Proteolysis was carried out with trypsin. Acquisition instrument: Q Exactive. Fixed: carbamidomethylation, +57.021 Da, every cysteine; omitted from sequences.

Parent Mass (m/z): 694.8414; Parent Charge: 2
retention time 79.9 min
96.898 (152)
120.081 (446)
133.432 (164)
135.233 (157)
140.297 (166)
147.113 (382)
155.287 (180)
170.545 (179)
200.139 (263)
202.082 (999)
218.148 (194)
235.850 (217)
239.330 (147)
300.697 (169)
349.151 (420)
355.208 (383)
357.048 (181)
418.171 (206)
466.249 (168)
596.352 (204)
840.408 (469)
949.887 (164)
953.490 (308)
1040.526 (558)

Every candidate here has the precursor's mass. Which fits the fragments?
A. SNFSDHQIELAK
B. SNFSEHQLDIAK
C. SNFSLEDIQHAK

C fits best. Match counts for b and y ions: 6 for A, 6 for B and 9 for C.

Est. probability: 0.99
Matched peaks:
120.081,imm. F
147.113,y1
200.139,y2-H2O
202.082,b2
218.148,y2
349.151,b3
355.208,y3
418.171,b4-H2O
466.249,y4-NH3
596.352,y5
840.408,y7
953.490,y8
1040.526,y9